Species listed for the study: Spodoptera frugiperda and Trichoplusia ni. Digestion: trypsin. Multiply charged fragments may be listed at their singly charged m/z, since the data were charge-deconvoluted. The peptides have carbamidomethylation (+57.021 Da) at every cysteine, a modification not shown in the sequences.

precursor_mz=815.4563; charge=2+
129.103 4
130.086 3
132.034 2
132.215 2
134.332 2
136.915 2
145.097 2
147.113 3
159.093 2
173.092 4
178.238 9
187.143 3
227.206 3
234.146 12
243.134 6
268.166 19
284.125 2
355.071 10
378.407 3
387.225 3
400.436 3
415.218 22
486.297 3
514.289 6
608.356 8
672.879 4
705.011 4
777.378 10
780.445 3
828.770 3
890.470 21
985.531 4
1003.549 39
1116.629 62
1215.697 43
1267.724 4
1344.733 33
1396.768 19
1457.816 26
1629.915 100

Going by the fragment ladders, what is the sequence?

The 2+ precursor at m/z 815.4563 corresponds to a neutral mass of 1628.898 Da.

y series, read from the C-terminus, beginning at water plus a proton (19.018):
y1 147.113: +128.095 = K
y2 234.146: +87.033 = S
y? 777.378: +543.232 = a gap that this step does not resolve
y? 890.470: +113.092 = L/I
y? 1003.549: +113.079 = L/I
y? 1116.629: +113.080 = L/I
y? 1215.697: +99.068 = V
y? 1344.733: +129.036 = E
y? 1457.816: +113.083 = L/I
MH+ minus the last y ion: 172.09 = a mass that would fit A + T

b ions, from the N-terminus, starting at a proton (1.007):
b2 173.092: +172.085 = a mass that would fit A + T
b4 415.218: +242.126 = a mass that would fit E + L/I, or K + N
b5 514.289: +99.071 = V
b? 1267.724: +753.435 = a gap that this step does not resolve
b? 1396.768: +129.044 = E
The whole peptide (MH+ - H2O) lies 215.13 above the last b ion, matching a mass that would fit K + S

Between the cleavages of b 1267.724 and y 777.378, by the precursor mass: 414.19 = a gap that this step does not resolve

These steps get as far as [172.085 Da]LEVLLL[414.19 Da]ESK, leaving the gaps open. I and L are not distinguished.

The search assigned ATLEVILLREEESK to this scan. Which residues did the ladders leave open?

172.085 Da is AT, whose residues add up to 172.085.
414.19 Da is REE, whose residues add up to 414.186.
Calculated mass 1628.899 Da; observed 1628.898 Da.

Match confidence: secure, 99%
Fragment matches:
129.10,y1-18
130.09,y1-17
145.10,a2
147.11,y1
173.09,b2
234.15,y2
243.13,internal LE
268.17,b3-18
387.23,a4
415.22,b4
486.30,a5
514.29,b5
608.36,y10^2
672.88,y11^2
777.38,y6
890.47,y7
985.53,y8-18
1003.55,y8
1116.63,y9
1215.70,y10
1267.72,b11
1344.73,y11
1396.77,b12
1457.82,y12
1629.92,p